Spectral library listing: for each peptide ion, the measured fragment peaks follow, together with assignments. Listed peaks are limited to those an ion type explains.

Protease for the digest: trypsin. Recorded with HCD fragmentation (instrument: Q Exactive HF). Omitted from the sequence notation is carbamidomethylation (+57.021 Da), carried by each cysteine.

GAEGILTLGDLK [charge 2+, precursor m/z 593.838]
	<p m="101.0715" h="716"/> "a2+"
	<p m="102.0555" h="515"/> "immonium E"
	<p m="129.0661" h="916"/> "b2+"
	<p m="129.1025" h="190"/> "y1-H2O+"
	<p m="130.0865" h="88"/> "y1-NH3+"
	<p m="143.1180" h="93"/> "int. GI-CO"
	<p m="147.1130" h="225"/> "y1+"
	<p m="159.0768" h="61"/> "int. EG-CO"
	<p m="169.0608" h="65"/> "int. EG-H2O"
	<p m="171.1127" h="92"/> "int. GI"
	<p m="173.0924" h="44"/> "int. AE-CO"
	<p m="187.0715" h="334"/> "int. EG"
	<p m="187.1443" h="152"/> "int. LT-CO"
	<p m="197.1286" h="166"/> "int. LT-H2O"
	<p m="199.1805" h="66"/> "int. IL-CO"
	<p m="201.0870" h="67"/> "int. AE"
	<p m="215.1391" h="158"/> "int. LT"
	<p m="227.1753" h="55"/> "int. IL"
	<p m="230.1143" h="42"/> "a3+"
	<p m="254.1507" h="81"/> "int. TLG-H2O"
	<p m="258.1083" h="229"/> "b3+"
	<p m="260.1969" h="481"/> "y2+"
	<p m="272.1609" h="61"/> "int. TLG"
	<p m="286.1391" h="162"/> "int. LGD"
	<p m="315.1301" h="347"/> "b4+"
	<p m="371.2296" h="45"/> "y7-H2O++"
	<p m="375.2236" h="104"/> "y3+"
	<p m="385.2458" h="46"/> "int. GILT"
	<p m="387.1878" h="133"/> "int. TLGD"
	<p m="400.2193" h="276"/> "a5+"
	<p m="428.2113" h="116"/> "b5+"
	<p m="432.2457" h="390"/> "y4+"
	<p m="545.3303" h="368"/> "y5+"
	<p m="646.3772" h="618"/> "y6+"
	<p m="741.4495" h="92"/> "y7-H2O+"
	<p m="759.4612" h="1000"/> "y7+"
	<p m="872.5463" h="163"/> "y8+"
	<p m="929.5668" h="446"/> "y9+"
	<p m="1058.6125" h="106"/> "y10+"
ID confidence: high